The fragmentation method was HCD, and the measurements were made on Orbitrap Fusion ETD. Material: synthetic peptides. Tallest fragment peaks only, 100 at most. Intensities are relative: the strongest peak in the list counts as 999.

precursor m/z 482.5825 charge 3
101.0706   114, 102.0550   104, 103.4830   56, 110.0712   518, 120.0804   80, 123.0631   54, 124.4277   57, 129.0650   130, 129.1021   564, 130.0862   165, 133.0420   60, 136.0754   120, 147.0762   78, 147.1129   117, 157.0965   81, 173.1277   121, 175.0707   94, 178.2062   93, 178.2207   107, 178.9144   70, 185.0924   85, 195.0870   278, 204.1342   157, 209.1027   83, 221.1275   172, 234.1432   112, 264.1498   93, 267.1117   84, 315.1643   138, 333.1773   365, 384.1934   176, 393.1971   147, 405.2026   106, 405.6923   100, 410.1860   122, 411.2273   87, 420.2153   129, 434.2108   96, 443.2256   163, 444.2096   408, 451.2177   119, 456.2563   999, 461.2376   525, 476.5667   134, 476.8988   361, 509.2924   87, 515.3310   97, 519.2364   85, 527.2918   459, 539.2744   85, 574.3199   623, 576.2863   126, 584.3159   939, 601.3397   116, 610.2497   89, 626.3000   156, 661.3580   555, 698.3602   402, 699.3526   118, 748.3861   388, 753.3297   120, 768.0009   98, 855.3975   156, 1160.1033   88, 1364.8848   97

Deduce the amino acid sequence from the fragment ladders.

The neutral mass calculated from the precursor m/z 482.5825 and charge 3+ is 1444.726 Da.

Starting from water plus a proton (19.018), the y series reads from the C-terminus:
y1 147.1129: +128.0951 = K
y2 204.1342: +57.0213 = G
y3 333.1773: +129.0431 = E
y4 461.2376: +128.0603 = Q
y5 574.3199: +113.0823 = L/I
y6 661.3580: +87.0381 = S
y7 748.3861: +87.0281 = S
Last y ion to whole peptide (MH+): 697.35 = a gap, left open

b ladder, read from the N-terminal end, beginning with a proton (1.007):
b(n) 456.2563: +455.2490 = a gap, left open
b(n) 527.2918: +71.0355 = A
b(n) 584.3159: +57.0241 = G
b(n) 698.3602: +114.0443 = N

The steps fix <gap 455.2490>AGNSSLQEGK, where a mass stands for residues that they leave open. L = Leu or Ile.

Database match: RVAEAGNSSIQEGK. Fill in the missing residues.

- RVAE: calculated 455.249, observed 455.2490
Calculated mass 1444.727 Da; observed 1444.726 Da.

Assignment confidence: 0.99
Ions assigned: {"147.1129": "y1", "204.1342": "y2", "333.1773": "y3", "461.2376": "y4", "574.3199": "y5", "661.3580": "y6", "748.3861": "y7", "456.2563": "b4", "527.2918": "b5", "264.1498": "b5^2+", "584.3159": "b6", "698.3602": "b7", "393.1971": "b8^2+", "129.1021": "y1-18", "130.0862": "y1-17", "315.1643": "y3-18", "443.2256": "y4-18", "444.2096": "y4-17", "451.2177": "y9-18^2+", "120.0804": "b2-17^2+", "384.1934": "b8-18^2+", "855.3975": "b9-17", "129.0650": "internal-AG", "147.0762": "internal-SS-28", "175.0707": "internal-SS", "101.0706": "Q immonium", "102.0550": "E immonium", "699.3526": "b7 isotope"}